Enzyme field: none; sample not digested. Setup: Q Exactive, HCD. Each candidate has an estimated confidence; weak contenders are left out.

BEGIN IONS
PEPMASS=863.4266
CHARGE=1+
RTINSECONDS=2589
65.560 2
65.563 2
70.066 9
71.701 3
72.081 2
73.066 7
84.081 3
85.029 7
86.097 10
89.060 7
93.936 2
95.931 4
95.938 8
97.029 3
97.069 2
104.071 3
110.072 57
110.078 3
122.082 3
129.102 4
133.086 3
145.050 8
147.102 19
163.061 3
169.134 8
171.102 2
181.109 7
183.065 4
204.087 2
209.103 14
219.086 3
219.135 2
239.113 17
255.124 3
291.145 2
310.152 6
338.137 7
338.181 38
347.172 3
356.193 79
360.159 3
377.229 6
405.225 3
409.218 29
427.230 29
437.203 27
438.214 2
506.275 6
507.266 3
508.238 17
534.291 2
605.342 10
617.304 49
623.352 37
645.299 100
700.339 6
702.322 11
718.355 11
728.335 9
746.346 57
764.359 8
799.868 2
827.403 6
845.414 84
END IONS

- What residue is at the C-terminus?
  Valine, written V.

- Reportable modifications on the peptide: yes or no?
  Yes. Modification entry: cyclisation to pyroglutamate on the N-terminus.

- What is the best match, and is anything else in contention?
  [Gln->pyro-Glu]-QEPVAHTV (confidence 99%)

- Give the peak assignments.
  immonium P = 70.066, immonium V = 72.081, immonium H = 110.072, internal AH-CO = 181.109, internal AH = 209.103, y2+ = 219.135, internal HT = 239.113, internal AHT = 310.152, b3+ = 338.137, y3-H2O+ = 338.181, y3+ = 356.193, internal PVAH = 405.225, y4-H2O+ = 409.218, y4+ = 427.230, b4+ = 437.203, internal PVAHT = 506.275, b5+ = 508.238, y6-H2O+ = 605.342, a6+ = 617.304, y6+ = 623.352, b6+ = 645.299, a7+ = 718.355, b7-H2O+ = 728.335, b7+ = 746.346, precursor-H2O+ = 845.414

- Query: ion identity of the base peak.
  The ion b6+ gives the peak at m/z 645.299; it corresponds to the first 6 residues (QEPVAH), charge 1+.

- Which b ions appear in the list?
  b3, b4, b5, b6 and b7.

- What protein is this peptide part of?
  SAM and SH3 domain-containing protein 3 (SASH3, O75995), residues 331 to 338.